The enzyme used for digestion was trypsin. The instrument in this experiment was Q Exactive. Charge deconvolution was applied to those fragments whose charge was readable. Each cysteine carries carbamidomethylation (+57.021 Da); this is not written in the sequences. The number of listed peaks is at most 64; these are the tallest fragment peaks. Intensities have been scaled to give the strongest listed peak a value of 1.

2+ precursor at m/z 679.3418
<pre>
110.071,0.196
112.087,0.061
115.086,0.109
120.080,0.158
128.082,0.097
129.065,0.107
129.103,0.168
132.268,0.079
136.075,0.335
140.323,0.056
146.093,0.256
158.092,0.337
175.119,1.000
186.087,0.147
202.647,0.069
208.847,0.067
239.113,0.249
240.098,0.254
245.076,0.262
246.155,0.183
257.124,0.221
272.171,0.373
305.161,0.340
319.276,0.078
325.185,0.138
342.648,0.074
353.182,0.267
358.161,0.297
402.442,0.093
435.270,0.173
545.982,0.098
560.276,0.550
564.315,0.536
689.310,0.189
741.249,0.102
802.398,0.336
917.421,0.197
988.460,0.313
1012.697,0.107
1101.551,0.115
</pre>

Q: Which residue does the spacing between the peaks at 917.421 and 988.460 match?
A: For a gap of 71.039, the match is alanine (A), with residue mass 71.037.

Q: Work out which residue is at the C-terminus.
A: R, arginine.

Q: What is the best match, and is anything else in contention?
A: QQIADLEQQER
Assignment confidence: 0.99

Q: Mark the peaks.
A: 112.087 [R-NH3 immonium] | 158.092 [y1-NH3] | 175.119 [y1] | 239.113 [b2-H2O] | 240.098 [b2-NH3] | 257.124 [b2] | 353.182 [b3-NH3] | 358.161 [int DLE] | 560.276 [y4] | 689.310 [y5] | 802.398 [y6] | 917.421 [y7] | 988.460 [y8] | 1101.551 [y9]